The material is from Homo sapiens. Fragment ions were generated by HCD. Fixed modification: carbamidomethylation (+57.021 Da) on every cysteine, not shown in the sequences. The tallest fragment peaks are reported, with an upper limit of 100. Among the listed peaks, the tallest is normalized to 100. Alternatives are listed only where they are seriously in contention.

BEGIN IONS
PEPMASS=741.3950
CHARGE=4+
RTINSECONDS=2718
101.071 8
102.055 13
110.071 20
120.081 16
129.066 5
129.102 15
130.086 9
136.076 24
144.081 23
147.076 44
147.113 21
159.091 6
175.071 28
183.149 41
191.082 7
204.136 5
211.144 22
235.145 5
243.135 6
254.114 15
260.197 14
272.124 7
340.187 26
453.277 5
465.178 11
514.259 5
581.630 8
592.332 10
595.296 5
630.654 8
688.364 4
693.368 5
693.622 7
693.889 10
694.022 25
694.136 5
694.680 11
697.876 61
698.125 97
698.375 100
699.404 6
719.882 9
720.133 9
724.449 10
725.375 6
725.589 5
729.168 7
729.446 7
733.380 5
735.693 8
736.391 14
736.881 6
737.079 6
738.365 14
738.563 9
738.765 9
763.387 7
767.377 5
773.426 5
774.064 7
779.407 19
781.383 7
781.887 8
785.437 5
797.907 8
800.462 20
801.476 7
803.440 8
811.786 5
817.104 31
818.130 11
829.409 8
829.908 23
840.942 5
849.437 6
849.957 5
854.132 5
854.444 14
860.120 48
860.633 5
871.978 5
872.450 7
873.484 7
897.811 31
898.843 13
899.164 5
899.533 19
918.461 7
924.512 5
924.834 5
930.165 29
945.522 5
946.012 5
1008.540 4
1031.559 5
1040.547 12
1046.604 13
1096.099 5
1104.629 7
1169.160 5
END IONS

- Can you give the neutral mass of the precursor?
  2961.551 Da, i.e. (m/z − 1.00728) × 4.

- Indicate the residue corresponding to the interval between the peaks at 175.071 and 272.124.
  They sit 97.053 apart, and that matches proline (P) (residue mass 97.053).

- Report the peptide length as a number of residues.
  Its length is 27 residues.

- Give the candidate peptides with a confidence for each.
  SSPLELEGTVSRHGDLTHFVANNLQLK
ID confidence: strong
Other candidates: none

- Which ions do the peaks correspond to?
  698.38 y25 4+ iso2; 698.13 y25 4+ iso1; 697.88 y25 4+; 860.12 y23 3+; 147.08 a2; 897.81 y24 3+; 817.10 y22 3+; 930.17 y25 3+; 175.07 b2; 340.19 internal-PLE; 147.11 y1; 110.07 H immonium; 800.46 y7; 779.41 y21 3+; 899.53 y8; 120.08 F immonium; 129.10 y1-H2O; 254.11 b3-H2O; 260.20 y2; 736.39 y20 3+; 738.37 b7-H2O; 1046.60 y9; 102.06 E immonium; 592.33 y10 2+; 130.09 y1-NH3; 101.07 Q immonium; 272.12 b3; 699.40 y12 2+; 736.88 parent-H2O 4+